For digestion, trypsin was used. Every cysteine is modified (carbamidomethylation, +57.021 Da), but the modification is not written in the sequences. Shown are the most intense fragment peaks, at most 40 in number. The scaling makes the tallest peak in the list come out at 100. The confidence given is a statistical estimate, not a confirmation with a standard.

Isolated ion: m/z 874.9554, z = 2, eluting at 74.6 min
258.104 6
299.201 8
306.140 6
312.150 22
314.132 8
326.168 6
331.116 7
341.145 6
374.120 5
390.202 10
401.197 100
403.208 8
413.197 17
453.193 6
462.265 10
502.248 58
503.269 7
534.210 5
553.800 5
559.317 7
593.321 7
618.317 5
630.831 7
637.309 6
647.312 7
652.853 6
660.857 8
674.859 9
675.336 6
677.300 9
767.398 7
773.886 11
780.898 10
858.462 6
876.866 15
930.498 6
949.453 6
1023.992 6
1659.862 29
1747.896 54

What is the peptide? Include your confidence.
GIKYPIADFEITPDVA
Assignment confidence: 0.99

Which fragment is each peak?
- b3, 299.201
- int. PDV, 312.150
- int. TPD, 314.132
- int. FEI, 390.202
- y4, 401.197
- int. TPDV, 413.197
- b4, 462.265
- y5, 502.248
- b9 2+, 503.269
- b5, 559.317
- b12 2+, 674.859
- b14 2+, 780.898
- b8, 858.462
- b15, 1659.862

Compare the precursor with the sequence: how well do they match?
m/z (calc) = 874.9589; error = -4.0 ppm.

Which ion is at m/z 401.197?
Ion: y4. m/z: 401.197. Corresponds to the last 4 residues (PDVA), charge 1+.

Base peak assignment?
The peak at m/z 401.197 is the ion y4, which here means the last 4 residues (PDVA), charge 1+.

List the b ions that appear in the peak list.
b3, b4, b5, b8, b9, b12, b14 and b15.